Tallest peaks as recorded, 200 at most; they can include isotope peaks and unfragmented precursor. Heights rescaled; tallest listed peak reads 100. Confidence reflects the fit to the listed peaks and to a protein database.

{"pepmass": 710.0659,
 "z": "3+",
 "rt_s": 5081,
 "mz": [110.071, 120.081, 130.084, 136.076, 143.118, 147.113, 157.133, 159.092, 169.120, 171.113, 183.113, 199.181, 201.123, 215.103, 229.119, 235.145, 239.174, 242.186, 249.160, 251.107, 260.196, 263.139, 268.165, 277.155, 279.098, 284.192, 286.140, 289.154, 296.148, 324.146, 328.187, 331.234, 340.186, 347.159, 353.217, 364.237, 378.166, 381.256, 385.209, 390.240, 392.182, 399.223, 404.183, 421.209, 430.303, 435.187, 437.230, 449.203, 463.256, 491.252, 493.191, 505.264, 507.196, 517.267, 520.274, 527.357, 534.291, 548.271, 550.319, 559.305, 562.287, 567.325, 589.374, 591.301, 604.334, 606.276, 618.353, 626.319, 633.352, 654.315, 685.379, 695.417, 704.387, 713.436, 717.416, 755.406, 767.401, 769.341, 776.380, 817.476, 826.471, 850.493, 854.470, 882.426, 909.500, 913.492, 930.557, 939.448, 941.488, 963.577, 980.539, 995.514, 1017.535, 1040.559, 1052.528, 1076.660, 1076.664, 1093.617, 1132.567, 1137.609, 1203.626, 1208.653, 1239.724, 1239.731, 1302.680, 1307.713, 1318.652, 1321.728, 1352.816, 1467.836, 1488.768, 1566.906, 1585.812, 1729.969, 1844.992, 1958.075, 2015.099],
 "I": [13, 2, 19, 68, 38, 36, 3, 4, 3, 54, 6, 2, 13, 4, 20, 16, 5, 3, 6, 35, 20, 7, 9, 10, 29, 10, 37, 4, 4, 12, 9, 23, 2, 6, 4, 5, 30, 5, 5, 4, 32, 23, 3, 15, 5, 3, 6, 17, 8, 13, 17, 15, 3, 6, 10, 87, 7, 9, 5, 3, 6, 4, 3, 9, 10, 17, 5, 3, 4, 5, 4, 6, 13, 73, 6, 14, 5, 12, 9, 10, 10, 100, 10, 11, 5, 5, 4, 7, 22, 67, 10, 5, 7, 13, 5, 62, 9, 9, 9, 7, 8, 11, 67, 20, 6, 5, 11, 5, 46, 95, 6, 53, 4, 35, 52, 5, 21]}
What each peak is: 110.071 = imm(H), 130.084 = y1-17, 136.076 = imm(Y), 143.118 = a2, 147.113 = y1, 159.092 = imm(W), 171.113 = b2, 201.123 = internal LD-28, 215.103 = internal VD, 229.119 = internal LD, 235.145 = internal YV-28, 242.186 = y2-18, 249.160 = internal LY-28, 260.196 = y2, 263.139 = internal YV, 268.165 = internal PVA, 277.155 = internal LY, 279.098 = internal DY, 286.140 = internal GLD, 296.148 = internal HW-28, 324.146 = internal HW, 328.187 = internal VDL, 331.234 = y3, 378.166 = internal DYV, 390.240 = internal LYL, 392.182 = internal LDY, 399.223 = b4, 430.303 = y4, 437.230 = internal IHW, 449.203 = internal GLDY, 491.252 = internal LDYV, 493.191 = internal DYVD, 505.264 = internal DLYL, 527.357 = y5, 534.291 = a5, 562.287 = b5, 704.387 = parent-17(3+), 713.436 = y6, 776.380 = b7, 850.493 = y7, 963.577 = y8, 1052.528 = b9, 1076.660 = y9, 1239.724 = y10, 1352.816 = y11, 1467.836 = y12, 1566.906 = y13, 1729.969 = y14, 1844.992 = y15, 1958.075 = y16, 2015.099 = y17
Peptide candidates:
1. LGLDYVDLYLIHWPVALK 0.99
Molecular formula: C105H158N22O25 | Theoretical neutral mass: 2127.1768 Da | Precursor mass error: -0.5 ppm | Intensity explained: 74% | Cleavages seen: 17 of 17 | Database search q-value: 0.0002 | Precursor neutral mass: 2127.176 Da | Residues the ladder does not order: none

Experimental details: Proteins were proteolysed with trypsin.